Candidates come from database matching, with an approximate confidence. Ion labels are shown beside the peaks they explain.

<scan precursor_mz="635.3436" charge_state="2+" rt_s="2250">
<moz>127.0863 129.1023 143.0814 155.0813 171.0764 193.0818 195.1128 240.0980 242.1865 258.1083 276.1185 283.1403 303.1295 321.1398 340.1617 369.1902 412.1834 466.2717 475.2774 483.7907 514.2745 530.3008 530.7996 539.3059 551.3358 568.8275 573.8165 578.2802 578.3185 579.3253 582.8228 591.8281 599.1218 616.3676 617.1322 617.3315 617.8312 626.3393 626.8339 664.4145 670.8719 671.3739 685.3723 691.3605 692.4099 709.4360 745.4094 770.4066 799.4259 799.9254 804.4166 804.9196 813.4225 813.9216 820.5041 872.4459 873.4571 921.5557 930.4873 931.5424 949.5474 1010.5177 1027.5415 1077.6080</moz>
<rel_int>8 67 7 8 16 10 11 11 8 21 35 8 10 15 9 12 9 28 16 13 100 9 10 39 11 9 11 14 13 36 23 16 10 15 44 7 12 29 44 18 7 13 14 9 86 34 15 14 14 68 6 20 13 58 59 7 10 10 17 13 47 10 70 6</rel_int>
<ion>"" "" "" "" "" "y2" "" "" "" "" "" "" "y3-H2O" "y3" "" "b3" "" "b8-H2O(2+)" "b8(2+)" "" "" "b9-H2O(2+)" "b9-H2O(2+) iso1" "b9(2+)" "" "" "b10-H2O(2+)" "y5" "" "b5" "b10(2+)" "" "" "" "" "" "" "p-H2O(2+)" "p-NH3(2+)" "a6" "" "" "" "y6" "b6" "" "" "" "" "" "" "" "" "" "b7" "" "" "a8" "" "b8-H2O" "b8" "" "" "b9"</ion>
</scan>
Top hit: [Gln->pyro-Glu]-QTRPILKEQSS
How sure: firm, 99%
Competing matches: nothing close
Monoisotopic mass: 1268.6725 Da
Cleavages seen: 7 of 10
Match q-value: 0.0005
Measured neutral mass: 1268.673 Da
Residues the ladder does not order: Q1-R3, P4-I5

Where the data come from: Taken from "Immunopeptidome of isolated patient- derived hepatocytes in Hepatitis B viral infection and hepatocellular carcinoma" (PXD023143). The sample material stems from Homo sapiens. The sample: extract: HLA-I bound peptides (immunoprecipitation). The peptides were measured without protease digestion. Instrument and fragmentation method: Orbitrap Fusion Lumos, HCD.